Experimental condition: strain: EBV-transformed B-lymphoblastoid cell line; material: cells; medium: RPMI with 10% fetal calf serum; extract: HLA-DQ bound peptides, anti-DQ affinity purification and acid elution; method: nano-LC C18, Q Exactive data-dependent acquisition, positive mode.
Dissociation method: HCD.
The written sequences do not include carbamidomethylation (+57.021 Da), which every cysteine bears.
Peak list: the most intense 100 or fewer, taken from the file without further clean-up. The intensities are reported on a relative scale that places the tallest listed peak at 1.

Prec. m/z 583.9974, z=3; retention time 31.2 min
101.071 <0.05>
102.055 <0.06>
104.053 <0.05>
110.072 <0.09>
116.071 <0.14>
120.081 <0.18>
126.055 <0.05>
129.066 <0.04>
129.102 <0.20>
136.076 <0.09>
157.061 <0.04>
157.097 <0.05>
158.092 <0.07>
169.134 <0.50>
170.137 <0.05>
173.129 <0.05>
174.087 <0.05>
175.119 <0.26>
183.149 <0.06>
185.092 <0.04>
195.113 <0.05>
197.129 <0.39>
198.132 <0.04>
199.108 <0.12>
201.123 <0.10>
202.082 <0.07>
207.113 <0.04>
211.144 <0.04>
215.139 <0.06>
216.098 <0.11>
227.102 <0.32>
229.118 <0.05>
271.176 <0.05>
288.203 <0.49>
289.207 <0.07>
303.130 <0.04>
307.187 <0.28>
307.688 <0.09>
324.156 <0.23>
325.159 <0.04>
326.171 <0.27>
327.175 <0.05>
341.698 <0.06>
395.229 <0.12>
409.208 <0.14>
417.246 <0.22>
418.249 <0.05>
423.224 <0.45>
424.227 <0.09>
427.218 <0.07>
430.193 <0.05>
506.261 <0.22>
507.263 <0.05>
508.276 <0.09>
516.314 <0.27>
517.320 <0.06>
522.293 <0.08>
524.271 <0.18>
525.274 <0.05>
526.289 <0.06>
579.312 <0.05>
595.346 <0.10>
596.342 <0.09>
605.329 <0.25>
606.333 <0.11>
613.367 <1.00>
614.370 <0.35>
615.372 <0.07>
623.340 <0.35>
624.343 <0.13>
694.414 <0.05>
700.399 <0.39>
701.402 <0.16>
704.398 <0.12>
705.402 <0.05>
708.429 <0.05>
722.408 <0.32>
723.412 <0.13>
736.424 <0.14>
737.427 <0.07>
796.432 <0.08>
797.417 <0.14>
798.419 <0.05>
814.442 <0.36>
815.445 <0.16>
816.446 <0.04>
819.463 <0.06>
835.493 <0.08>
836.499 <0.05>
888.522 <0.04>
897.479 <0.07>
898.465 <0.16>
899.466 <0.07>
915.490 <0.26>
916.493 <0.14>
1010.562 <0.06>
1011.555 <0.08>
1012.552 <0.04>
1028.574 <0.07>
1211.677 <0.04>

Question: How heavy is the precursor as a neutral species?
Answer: A neutral mass of 1748.970 Da follows from (m/z − 1.00728) × 3.

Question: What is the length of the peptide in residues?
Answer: Peptide length = 16 residues.

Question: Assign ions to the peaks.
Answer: 175.119 [y1+] | 288.203 [y2+] | 417.246 [y3+] | 516.314 [y4+] | 613.367 [y5+] | 307.187 [y5++] | 700.399 [y6+] | 814.442 [y7+] | 915.490 [y8+] | 1028.574 [y9+] | 197.129 [b2+] | 423.224 [b4+] | 522.293 [b5+] | 623.340 [b6+] | 722.408 [b7+] | 835.493 [b8+] | 158.092 [y1-NH3+] | 271.176 [y2-NH3+] | 341.698 [y6-H2O++] | 796.432 [y7-H2O+] | 797.417 [y7-NH3+] | 897.479 [y8-H2O+] | 898.465 [y8-NH3+] | 1010.562 [y9-H2O+] | 1011.555 [y9-NH3+] | 605.329 [b6-H2O+] | 704.398 [b7-H2O+] | 169.134 [a2+] | 395.229 [a4+] | 595.346 [a6+] | 694.414 [a7+] | 157.097 [SP-CO internal] | 173.129 [VT-CO internal] | 174.087 [NS-CO internal] | 185.092 [SP internal] | 195.113 [PP internal] | 199.108 [PE-CO internal] | 201.123 [VT internal] | 202.082 [NS internal] | 215.139 [LT internal] | 216.098 [TN internal] | 227.102 [PE internal] | 229.118 [EV internal] | 303.130 [TNS internal] | 324.156 [PPE internal] | 326.171 [PEV internal] | 427.218 [PEVT internal] | 524.271 [PPEVT internal] | 526.289 [PEVTV internal] | 102.055 [imm E] | 170.137 [a2+ 13C] | 198.132 [b2+ 13C] | 289.207 [y2+ 13C] | 307.688 [y5++ 13C] | 325.159 [PPE internal 13C] | 327.175 [PEV internal 13C] | 418.249 [y3+ 13C] | 424.227 [b4+ 13C] | 517.320 [y4+ 13C] | 525.274 [PPEVT internal 13C] | 606.333 [b6-H2O+ 13C] | 614.370 [y5+ 13C] | 615.372 [y5+ 13C2] | 624.343 [b6+ 13C] | 701.402 [y6+ 13C] | 705.402 [b7-H2O+ 13C] | 723.412 [b7+ 13C] | 798.419 [y7-NH3+ 13C] | 815.445 [y7+ 13C] | 816.446 [y7+ 13C2] | 836.499 [b8+ 13C] | 899.466 [y8-NH3+ 13C] | 916.493 [y8+ 13C] | 1012.552 [y9-NH3+ 13C]

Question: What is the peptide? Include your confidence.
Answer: VPPEVTVLTNSPVELR
Reliability: 99%

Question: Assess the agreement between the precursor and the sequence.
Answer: A theoretical m/z of 583.9964 puts the error at +1.8 ppm.